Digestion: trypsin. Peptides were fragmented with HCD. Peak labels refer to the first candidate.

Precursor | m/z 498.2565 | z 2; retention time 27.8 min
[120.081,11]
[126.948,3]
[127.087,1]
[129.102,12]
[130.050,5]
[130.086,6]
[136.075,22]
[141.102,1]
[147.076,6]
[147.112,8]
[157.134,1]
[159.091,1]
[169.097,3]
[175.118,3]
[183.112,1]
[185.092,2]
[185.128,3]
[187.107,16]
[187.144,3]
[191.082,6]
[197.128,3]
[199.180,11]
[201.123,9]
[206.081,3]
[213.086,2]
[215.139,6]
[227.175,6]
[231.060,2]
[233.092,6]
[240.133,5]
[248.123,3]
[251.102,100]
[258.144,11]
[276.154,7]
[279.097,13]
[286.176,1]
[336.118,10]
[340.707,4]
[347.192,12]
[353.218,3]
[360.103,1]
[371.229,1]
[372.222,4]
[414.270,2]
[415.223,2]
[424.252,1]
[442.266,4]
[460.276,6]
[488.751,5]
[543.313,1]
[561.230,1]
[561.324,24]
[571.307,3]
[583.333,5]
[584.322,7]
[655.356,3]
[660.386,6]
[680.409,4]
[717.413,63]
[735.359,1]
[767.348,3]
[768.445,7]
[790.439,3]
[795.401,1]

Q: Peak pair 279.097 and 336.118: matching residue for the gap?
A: For a gap of 57.021, the match is glycine (G), with residue mass 57.021.

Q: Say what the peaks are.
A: y1-H2O (129.10), y1-NH3 (130.09), imm(Y) (136.08), y1 (147.11), int. LA-CO (157.13), int. VT-H2O (183.11), int. LA (185.13), int. TL-CO (187.14), int. TL-H2O (197.13), int. VT (201.12), int. TL (215.14), a2 (251.10), y2-H2O (258.14), y2 (276.15), b2 (279.10), int. TLA (286.18), b3 (336.12), y3 (347.19), int. GVTL (371.23), y4-H2O (442.27), y4 (460.28), y5-H2O (543.31), y5 (561.32), y6 (660.39), y7 (717.41)

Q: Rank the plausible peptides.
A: DYGVTLAEK
Certainty: 0.99

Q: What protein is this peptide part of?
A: Voltage-dependent anion-selective channel protein 2 (VDAC2, A0A2B4RHR9), residues 83 to 91.

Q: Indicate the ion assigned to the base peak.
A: The annotation at m/z 251.102 is a2, which stands for the first 2 residues (DY), charge 1+, minus CO.

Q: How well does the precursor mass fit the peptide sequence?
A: A theoretical m/z of 498.2558 puts the error at +1.3 ppm.

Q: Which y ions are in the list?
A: y1, y2, y3, y4, y5, y6 and y7.